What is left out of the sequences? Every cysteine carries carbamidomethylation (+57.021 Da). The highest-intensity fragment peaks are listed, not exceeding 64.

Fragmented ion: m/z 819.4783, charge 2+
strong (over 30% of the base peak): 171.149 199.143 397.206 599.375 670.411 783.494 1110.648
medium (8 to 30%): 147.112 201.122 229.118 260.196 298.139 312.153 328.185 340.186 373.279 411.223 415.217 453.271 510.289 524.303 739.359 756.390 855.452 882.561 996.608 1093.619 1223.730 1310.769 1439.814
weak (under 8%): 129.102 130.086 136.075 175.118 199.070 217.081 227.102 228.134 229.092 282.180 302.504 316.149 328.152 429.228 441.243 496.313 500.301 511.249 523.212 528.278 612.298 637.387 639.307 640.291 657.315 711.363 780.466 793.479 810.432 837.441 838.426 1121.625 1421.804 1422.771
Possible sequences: {"VVESINNVIAPEILK": "confident, 99%"}
Formula: C74H128N18O23 | Share of listed intensity explained: 89% | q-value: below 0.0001 | Protein's organism: Nasonia vitripennis | Precursor neutral mass: 1636.942 Da | Stretches of unproven order: P11-E12
Interpreted peaks: 129.102 is y1-H2O, 130.086 is y1-NH3, 147.112 is y1, 171.149 is a2, 199.070 is int ES-H2O, 199.143 is b2, 201.122 is int SI, 217.081 is int ES, 227.102 is int PE, 228.134 is int IN, 229.092 is int NN, 229.118 is int VE, 260.196 is y2, 282.180 is int IAP, 298.139 is int APE, 316.149 is int VES, 328.185 is b3, 340.186 is int PEI, 373.279 is y3, 397.206 is b4-H2O, 411.223 is int IAPE, 415.217 is b4, 441.243 is int INNV, 453.271 is int PEIL, 510.289 is b5-H2O, 599.375 is y5, 670.411 is y6, 739.359 is b7-NH3, 756.390 is b7, 783.494 is y7, 837.441 is b8-H2O, 838.426 is b8-NH3, 855.452 is b8, 882.561 is y8, 996.608 is y9, 1093.619 is y10-NH3, 1110.648 is y10, 1223.730 is y11, 1310.769 is y12, 1421.804 is y13-H2O, 1422.771 is y13-NH3, 1439.814 is y13

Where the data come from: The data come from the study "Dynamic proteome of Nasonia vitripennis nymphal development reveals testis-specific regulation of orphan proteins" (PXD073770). The sample under study is from Nasonia vitripennis. The protein sample was treated with trypsin for digestion. Spectrometer: Q Exactive HF.